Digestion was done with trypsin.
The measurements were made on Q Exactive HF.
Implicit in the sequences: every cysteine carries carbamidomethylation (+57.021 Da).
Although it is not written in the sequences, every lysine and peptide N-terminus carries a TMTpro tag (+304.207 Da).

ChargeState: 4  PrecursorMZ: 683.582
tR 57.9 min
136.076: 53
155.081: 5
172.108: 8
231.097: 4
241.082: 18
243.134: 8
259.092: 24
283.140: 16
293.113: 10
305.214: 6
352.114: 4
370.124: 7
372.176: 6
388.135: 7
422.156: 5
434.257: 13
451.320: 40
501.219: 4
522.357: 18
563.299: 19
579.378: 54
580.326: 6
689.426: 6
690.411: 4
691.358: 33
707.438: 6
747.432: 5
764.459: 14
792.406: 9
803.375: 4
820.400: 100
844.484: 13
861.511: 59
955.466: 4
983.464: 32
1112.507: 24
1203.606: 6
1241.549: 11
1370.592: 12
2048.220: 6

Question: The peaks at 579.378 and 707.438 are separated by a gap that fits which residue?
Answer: The gap comes to 128.060. The residue that fits is glutamine (Q), residue mass 128.059.

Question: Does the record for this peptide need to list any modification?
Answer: No, there is none to report.

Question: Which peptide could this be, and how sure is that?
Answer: EEQEYEEELEEEPGQGAK 0.99

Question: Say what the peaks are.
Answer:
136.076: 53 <Imm-Y>
155.081: 5 <int(PG)>
172.108: 8 <unassigned>
231.097: 4 <int(EE-CO)>
241.082: 18 <int(EE-H2O)>
243.134: 8 <int(EL)>
259.092: 24 <int(EE)>
283.140: 16 <int(PGQ)>
293.113: 10 <int(EY)>
305.214: 6 <tag ion>
352.114: 4 <unassigned>
370.124: 7 <int(EEE-H2O)>
372.176: 6 <int(EEL)>
388.135: 7 <int(EEE)>
422.156: 5 <int(EYE)>
434.257: 13 <b1>
451.320: 40 <y1>
501.219: 4 <int(EEEL)>
522.357: 18 <y2>
563.299: 19 <b2>
579.378: 54 <y3>
580.326: 6 <unassigned>
689.426: 6 <y4-H2O>
690.411: 4 <y4-NH3>
691.358: 33 <b3>
707.438: 6 <y4>
747.432: 5 <y5-NH3>
764.459: 14 <y5>
792.406: 9 <a4>
803.375: 4 <b4-NH3>
820.400: 100 <b4>
844.484: 13 <y6-NH3>
861.511: 59 <y6>
955.466: 4 <a5>
983.464: 32 <b5>
1112.507: 24 <b6>
1203.606: 6 <unassigned>
1241.549: 11 <b7>
1370.592: 12 <b8>
2048.220: 6 <unassigned>

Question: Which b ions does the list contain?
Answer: b1, b2, b3, b4, b5, b6, b7 and b8.

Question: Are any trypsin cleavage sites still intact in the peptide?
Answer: No, none.

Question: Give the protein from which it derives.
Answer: Erythrocyte membrane protein band 4.1-like 2 (Epb41l2, A0A0G2K162), residues 812 to 829.